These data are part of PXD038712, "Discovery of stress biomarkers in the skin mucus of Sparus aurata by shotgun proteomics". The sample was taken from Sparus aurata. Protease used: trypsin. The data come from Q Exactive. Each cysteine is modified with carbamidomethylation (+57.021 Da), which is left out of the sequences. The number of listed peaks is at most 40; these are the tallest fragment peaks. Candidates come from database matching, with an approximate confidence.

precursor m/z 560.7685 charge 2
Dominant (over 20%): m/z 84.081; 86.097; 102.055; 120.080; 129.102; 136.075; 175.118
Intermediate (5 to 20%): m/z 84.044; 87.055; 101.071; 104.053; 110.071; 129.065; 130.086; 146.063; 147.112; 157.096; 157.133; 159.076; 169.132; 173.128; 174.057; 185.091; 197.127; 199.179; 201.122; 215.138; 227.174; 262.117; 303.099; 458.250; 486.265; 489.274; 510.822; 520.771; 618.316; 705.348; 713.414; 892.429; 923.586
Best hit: [Acetyl]-MELSESVQR
Match probability: 99%
PTMs: acetylation on the N-terminus
Molecular formula: C45H77N13O18S
Intensity explained: 42%
Backbone bonds with an ion: 6 of 8
Protein match: COMM domain-containing protein 3 (COMMD3, A0A671WCP1)
Protein positions: 1-9
Precursor neutral mass: 1119.522 Da
Explained peaks:
y1 175.118
y4 489.274
y5 618.316
y6 705.348
b1 174.057
b2 303.099
a1 146.063
E-H2O immonium 84.044
L/I immonium 86.097
Q immonium 101.071
E immonium 102.055
M immonium 104.053